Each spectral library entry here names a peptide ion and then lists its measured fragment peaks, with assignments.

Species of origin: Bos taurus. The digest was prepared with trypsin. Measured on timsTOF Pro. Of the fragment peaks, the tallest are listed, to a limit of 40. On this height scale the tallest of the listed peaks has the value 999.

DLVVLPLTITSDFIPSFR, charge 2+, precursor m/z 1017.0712
328.188;320 "b3",
397.262;48,
427.256;999 "b4",
441.271;175,
506.272;830 "y4",
512.346;228 "a5",
540.338;772 "b5",
591.843;37,
604.346;44,
619.353;64 "y5",
718.398;40,
747.404;433 "y13(2+)",
747.902;443 "y13(2+) iso1",
747.927;51,
766.424;43 "y6",
803.923;40,
803.949;222 "y14(2+)",
804.440;206,
851.521;54 "b8",
853.471;42 "y15(2+)",
881.460;48 "y7",
882.450;50,
893.118;40,
934.306;59,
944.858;55,
946.597;80 "b9-H2O",
964.605;53 "b9",
969.475;43,
970.123;40,
1002.322;52,
1008.064;50 "parent-H2O(2+)",
1019.032;44,
1022.177;47,
1070.535;62,
1090.545;47,
1182.616;68 "y10",
1267.979;60,
1389.755;39,
1493.798;264 "y13",
1528.869;40
Confidence in the match: near certain